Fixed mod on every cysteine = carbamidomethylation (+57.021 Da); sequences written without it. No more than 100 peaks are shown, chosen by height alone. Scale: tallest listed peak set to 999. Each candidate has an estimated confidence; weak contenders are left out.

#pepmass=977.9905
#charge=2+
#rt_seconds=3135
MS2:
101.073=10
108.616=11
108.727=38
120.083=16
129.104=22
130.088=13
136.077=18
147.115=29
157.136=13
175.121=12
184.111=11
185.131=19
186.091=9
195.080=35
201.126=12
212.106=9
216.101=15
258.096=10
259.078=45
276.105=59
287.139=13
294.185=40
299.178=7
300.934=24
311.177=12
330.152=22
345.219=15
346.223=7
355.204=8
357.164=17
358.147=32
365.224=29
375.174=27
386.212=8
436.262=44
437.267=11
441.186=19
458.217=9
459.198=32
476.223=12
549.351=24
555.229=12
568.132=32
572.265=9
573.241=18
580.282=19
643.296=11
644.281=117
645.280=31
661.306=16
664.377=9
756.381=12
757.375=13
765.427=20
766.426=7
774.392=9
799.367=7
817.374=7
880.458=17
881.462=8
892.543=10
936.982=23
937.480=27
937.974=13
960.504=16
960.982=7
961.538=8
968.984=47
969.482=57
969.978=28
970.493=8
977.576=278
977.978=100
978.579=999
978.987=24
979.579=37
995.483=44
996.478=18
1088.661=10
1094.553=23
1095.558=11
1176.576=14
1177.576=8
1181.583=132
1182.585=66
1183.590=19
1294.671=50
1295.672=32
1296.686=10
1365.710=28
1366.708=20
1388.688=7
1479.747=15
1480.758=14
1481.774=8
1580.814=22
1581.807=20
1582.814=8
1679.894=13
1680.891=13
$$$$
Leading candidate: QM[Oxidation]VTNAISVDDTDIAAFK
ID confidence: secure, 99%
Close rivals: none
Chemical formula: C83H135N21O31S
Theoretical neutral mass: 1953.9354 Da
Matched intensity: 45%
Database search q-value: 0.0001
Measured neutral mass: 1953.966 Da
Residues the ladder does not order: Q1-M2
Assigned peaks:
147.115  y1
294.185  y2
365.224  y3
436.262  y4
549.351  y5
664.377  y6
765.427  y7
880.458  y8
995.483  y9
1094.553  y10
1181.583  y11
1294.671  y12
1365.710  y13
1479.747  y14
1580.814  y15
276.105  b2
375.174  b3
476.223  b4
661.306  b6
774.392  b7
960.504  b9
129.104  y1-H2O
130.088  y1-NH3
212.106  b2-CH4SO
258.096  b2-H2O
259.078  b2-NH3
311.177  b3-CH4SO
357.164  b3-H2O
358.147  b3-NH3
458.217  b4-H2O
459.198  b4-NH3
573.241  b5-NH3
643.296  b6-H2O
644.281  b6-NH3
756.381  b7-H2O
101.073  a1
968.984  parent-H2O(2+)
157.136  internal AI-CO
185.131  internal AI
186.091  internal NA
201.126  internal VT
216.101  internal TN
287.139  internal TNA
299.178  internal NAI
386.212  internal VTNA
120.083  Imm-F
437.267  y4 iso1
645.280  b6-NH3 iso1
766.426  y7 iso1
881.462  y8 iso1
969.482  parent-H2O(2+) iso1
969.978  parent-H2O(2+) iso2
996.478  y9 iso1
1095.558  y10 iso1
1182.585  y11 iso1
1183.590  y11 iso2
1295.672  y12 iso1
1296.686  y12 iso2
1366.708  y13 iso1
1480.758  y14 iso1
1481.774  y14 iso2
1581.807  y15 iso1
1582.814  y15 iso2

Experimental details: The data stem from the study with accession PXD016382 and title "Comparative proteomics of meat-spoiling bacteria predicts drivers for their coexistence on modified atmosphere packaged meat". Sample details: material: bacterial cells; medium: meat simulation medium; time: exponential growth phase. Proteins were cut into peptides with trypsin. Peptides were fragmented with HCD and the spectra were recorded on Q Exactive HF-X.